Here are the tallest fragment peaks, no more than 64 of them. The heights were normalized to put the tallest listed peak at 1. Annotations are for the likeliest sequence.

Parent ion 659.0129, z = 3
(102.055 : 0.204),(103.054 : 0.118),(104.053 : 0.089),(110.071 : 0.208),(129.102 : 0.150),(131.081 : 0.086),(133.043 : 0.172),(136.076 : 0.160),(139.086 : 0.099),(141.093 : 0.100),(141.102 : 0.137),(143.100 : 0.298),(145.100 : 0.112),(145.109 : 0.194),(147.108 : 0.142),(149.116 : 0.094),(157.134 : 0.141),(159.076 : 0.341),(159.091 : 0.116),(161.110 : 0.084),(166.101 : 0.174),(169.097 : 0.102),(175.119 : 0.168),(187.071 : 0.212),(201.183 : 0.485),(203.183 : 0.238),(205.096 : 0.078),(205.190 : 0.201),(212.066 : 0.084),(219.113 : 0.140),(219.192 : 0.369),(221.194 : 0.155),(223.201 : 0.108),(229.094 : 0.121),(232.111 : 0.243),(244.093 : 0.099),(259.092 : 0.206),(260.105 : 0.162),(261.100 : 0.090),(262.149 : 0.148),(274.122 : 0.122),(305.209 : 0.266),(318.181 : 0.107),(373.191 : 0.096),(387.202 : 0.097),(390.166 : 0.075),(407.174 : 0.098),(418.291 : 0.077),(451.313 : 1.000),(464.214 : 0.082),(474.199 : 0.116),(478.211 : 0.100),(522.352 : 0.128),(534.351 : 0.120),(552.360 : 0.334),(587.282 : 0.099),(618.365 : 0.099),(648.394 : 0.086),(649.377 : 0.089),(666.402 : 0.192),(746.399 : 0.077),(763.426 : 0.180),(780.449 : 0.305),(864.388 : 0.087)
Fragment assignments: y1 +K(itraq8) (451.313); y2 +T (552.360); y3 +N (666.402); y4 +N (780.449); b2 +TG (159.076); b8 (864.388); y2-18 (534.351); y3-18 (648.394); y3-17 (649.377); y4-17 (763.426); b5-18 (474.199); b6-18 (587.282); a2 (131.081); int GEG (244.093); int GFL (318.181); int LC(cam)V (373.191); int C(cam)VF (407.174); int GFLC(cam) (478.211); imm(E) (102.055); imm(C(cam)) (133.043); cleaved tag (305.209)
Top candidate: TGEGFLC(cam)VFAINNTK(itraq8)
Conf.: fairly high, 90%
Alternative assignments: n/a
Mods: carbamidomethylation on C7 and an iTRAQ 8-plex tag on K15
Monoisotopic mass: 1974.0188 Da
Mass error: -1.0 ppm
Intensity explained: 39%
Bonds covered: 6 of 14
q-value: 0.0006
Order taken from the database: T1-G2, E3-V8, F9-I11

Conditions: The sample was digested using trypsin. Instrument: Q Exactive.